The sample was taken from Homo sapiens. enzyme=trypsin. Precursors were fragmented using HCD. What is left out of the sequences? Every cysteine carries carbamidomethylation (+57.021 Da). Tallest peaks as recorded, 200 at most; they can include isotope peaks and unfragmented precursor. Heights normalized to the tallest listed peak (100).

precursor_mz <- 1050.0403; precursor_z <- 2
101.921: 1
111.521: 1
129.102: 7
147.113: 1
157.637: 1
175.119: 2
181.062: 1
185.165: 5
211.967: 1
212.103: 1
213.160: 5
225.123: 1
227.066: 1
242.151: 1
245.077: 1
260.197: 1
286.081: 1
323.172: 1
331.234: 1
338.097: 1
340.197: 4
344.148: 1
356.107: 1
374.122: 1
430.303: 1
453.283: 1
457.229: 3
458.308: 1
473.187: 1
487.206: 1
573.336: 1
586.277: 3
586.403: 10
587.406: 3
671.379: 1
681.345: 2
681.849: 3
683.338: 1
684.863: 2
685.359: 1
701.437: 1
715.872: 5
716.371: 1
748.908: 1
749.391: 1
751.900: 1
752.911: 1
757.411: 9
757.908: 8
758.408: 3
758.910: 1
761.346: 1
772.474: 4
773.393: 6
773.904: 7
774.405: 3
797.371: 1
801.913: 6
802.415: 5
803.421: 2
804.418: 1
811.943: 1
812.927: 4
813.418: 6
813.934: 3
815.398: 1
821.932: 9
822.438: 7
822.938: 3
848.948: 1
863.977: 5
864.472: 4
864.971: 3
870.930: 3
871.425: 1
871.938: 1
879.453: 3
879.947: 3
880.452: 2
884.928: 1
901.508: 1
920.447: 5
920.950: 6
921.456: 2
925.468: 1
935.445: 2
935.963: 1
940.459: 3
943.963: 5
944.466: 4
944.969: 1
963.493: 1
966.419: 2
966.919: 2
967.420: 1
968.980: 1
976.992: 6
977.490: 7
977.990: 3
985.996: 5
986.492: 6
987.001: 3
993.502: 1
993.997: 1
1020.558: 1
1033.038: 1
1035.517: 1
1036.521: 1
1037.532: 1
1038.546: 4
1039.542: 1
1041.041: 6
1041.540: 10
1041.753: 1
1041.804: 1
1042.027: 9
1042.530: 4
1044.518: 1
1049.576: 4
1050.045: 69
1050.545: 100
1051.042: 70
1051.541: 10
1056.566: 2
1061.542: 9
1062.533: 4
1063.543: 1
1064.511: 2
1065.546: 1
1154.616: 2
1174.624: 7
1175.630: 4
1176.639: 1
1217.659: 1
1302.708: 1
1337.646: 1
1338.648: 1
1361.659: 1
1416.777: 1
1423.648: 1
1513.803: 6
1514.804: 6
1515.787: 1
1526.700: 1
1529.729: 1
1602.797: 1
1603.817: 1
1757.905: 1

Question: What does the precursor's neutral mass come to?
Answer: Using (m/z − 1.00728) × 2, the mass is 2098.066 Da.

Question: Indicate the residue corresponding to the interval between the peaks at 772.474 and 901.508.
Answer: Taking the difference yields 129.034, in agreement with glutamate (E), residue mass 129.043.

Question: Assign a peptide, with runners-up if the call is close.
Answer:
1) IVEDEPNKICEADRVAIK (99%)

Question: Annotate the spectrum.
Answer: y1 (147.113), y2 (260.197), y3 (331.234), y4 (430.303), y5 (586.403), y6 (701.437), y7 (772.474), y8 (901.508), y9 (1061.542), y10 (1174.624), y11 (1302.708), y12 (1416.777), y13 (1513.803), y13^2 (757.411), y14^2 (821.932), y15 (1757.905), y15^2 (879.453), y16^2 (943.963), y17^2 (993.502), b2 (213.160), b4 (457.229), b5 (586.277), b7 (797.371), b8 (925.468), b9 (1038.546), b15^2 (884.928), b16^2 (920.447), b17^2 (976.992), y1-H2O (129.102), y9-NH3 (1044.518), y13-NH3^2 (748.908), y14-H2O^2 (812.927), y14-NH3^2 (813.418), y15-NH3^2 (870.930), y16-NH3^2 (935.445), a2 (185.165), precursor-H2O^2 (1041.041), precursor-NH3^2 (1041.540), precursor^2 (1050.045), int(PN) (212.103), int(ED-H2O) (227.066), int(ED) (245.077), int(PNK) (340.197), int(VED) (344.148), int(EDE-H2O) (356.107), int(EDE) (374.122), int(PNKI) (453.283), int(VEDE) (473.187), y5 iso1 (587.406), y13^2 iso1 (757.908), y13^2 iso2 (758.408), y13^2 iso3 (758.910), y14^2 iso1 (822.438), y14^2 iso2 (822.938), y15-NH3^2 iso1 (871.425), y15^2 iso1 (879.947), y15^2 iso2 (880.452), b16^2 iso1 (920.950), b16^2 iso2 (921.456), y16^2 iso1 (944.466), y16^2 iso2 (944.969), b17^2 iso1 (977.490), b17^2 iso2 (977.990), y17^2 iso1 (993.997), b9 iso1 (1039.542), precursor^2 iso1 (1050.545), precursor^2 iso2 (1051.042), precursor^2 iso3 (1051.541), y10 iso1 (1175.630), y10 iso2 (1176.639), y13 iso1 (1514.804)

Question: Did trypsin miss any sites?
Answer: The peptide has 2, after K8 and R14.

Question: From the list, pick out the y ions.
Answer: y1, y2, y3, y4, y5, y6, y7, y8, y9, y10, y11, y12, y13, y14, y15, y16 and y17.

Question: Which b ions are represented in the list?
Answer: b2, b4, b5, b7, b8, b9, b15, b16 and b17.